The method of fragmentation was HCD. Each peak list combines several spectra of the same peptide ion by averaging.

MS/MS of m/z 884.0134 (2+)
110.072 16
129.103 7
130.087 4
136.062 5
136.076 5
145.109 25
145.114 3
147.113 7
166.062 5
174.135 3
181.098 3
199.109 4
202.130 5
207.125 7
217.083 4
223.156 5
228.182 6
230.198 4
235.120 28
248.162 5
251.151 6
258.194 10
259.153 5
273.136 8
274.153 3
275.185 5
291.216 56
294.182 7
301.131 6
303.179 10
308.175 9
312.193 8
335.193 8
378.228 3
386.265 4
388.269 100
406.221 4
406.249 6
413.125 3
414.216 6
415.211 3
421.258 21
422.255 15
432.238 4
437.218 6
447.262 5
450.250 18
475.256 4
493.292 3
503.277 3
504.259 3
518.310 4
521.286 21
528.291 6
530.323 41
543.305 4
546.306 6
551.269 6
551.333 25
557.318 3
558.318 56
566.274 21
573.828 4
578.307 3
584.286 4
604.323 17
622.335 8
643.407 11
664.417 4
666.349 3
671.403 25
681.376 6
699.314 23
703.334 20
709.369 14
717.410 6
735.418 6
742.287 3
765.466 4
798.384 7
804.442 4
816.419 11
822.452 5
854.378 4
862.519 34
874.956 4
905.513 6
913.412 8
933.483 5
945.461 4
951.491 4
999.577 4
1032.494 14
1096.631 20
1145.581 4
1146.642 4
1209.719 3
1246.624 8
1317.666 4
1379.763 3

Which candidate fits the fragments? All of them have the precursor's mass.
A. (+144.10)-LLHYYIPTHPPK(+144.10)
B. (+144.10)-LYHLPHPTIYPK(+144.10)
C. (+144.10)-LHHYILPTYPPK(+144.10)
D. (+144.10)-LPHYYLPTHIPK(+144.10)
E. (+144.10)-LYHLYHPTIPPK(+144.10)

B: (+144.10)-LYHLPHPTIYPK(+144.10).

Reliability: very high, 99%
Ion assignments:
  388.269 y2
  558.318 b3
  291.216 y1
  530.323 a3
  862.519 y6
  235.120 internal-PH
  671.403 b4
  551.333 y3
  145.109 whole tag
  421.258 b2
  1096.631 y8
  110.072 imm H
  709.369 internal-PHPTIY
  643.407 a4
  258.194 b1
  312.193 internal-PTI
  273.136 internal-YH-CO
  207.125 internal-PH-CO
  294.182 internal-PTI-H2O
  905.513 b6
  681.376 b10-H2O^2+
  251.151 internal-HL
  414.216 internal-YHL
  301.131 internal-YH
  546.306 internal-PHPTI
  223.156 internal-HL-CO
  136.076 imm Y
  230.198 a1
  475.256 internal-PTIY
  199.109 internal-PT
  543.305 b8-H2O^2+
  999.577 y7
  664.417 y4
  765.466 y5
  415.211 internal-YHL iso1
  181.098 internal-PT-H2O
  1379.763 b10
  1209.719 y9